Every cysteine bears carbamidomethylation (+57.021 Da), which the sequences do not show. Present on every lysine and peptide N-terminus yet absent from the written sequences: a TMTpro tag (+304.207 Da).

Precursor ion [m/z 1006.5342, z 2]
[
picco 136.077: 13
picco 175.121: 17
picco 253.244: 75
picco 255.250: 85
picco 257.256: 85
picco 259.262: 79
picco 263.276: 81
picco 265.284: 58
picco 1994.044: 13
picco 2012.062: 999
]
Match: EDGDLTLYQSNAILR [tentative]
Neutral mass: 2011.054 Da
Assigned peaks: 2012.062 = parent, 175.121 = y1, 136.077 = Imm-Y

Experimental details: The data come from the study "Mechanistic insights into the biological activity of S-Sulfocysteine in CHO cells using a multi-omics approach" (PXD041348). Organism of origin: Cricetulus griseus. Conditions of this sample: run type: fraction series; strain: CHO-K1 GS; material: cells; extract: tryptic peptides, high pH reversed-phase fraction; fraction: fraction 2. Proteolytic enzyme: trypsin. Acquired on timsTOF Pro.